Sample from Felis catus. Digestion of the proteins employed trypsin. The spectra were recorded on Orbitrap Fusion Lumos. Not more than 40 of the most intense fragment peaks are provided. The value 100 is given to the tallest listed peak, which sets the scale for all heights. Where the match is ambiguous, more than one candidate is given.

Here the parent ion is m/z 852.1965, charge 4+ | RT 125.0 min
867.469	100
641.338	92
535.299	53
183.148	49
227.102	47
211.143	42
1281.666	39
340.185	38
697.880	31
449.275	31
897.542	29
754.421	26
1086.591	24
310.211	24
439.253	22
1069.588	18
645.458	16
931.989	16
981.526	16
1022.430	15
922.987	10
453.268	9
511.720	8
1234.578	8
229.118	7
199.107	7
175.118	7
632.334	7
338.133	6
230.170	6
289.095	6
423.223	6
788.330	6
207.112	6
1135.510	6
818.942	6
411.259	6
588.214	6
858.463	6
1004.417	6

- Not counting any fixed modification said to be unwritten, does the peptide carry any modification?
  Yes, namely carbamidomethylation on C5 and a TMT 6/10/11-plex tag on K27.

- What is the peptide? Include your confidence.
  {"YASIC[Carbamidomethyl]QQNGIVPIVEPEILPDGDHDLK[TMT6plex]R": 0.99}

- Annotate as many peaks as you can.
  y1 at 175.118, internal PI-CO at 183.148, internal EP-CO at 199.107, a2 at 207.112, internal PI at 211.143, internal EP at 227.102, internal VE at 229.118, tag ion at 230.170, internal C[Carbamidomethyl]Q at 289.095, internal IVP at 310.211, internal PEI at 340.185, internal PIVE at 439.253, y5++ at 449.275, internal PEIL at 453.268, y7++ at 535.299, y9-H2O++ at 632.334, y9++ at 641.338, y3 at 645.458, y10++ at 697.880, y11++ at 754.421, y12++ at 818.942, y13-H2O++ at 858.463, y13++ at 867.469, y5 at 897.542, y14-H2O++ at 922.987, y14++ at 931.989, y15++ at 981.526, b9-H2O at 1004.417, b9 at 1022.430, y7 at 1069.588, y17++ at 1086.591, b10 at 1135.510, b11 at 1234.578, y9 at 1281.666

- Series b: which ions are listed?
  b9, b10 and b11.

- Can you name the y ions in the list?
  y1, y3, y5, y7, y9, y10, y11, y12, y13, y14, y15 and y17.

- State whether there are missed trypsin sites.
  1, on the C-terminal side of K27.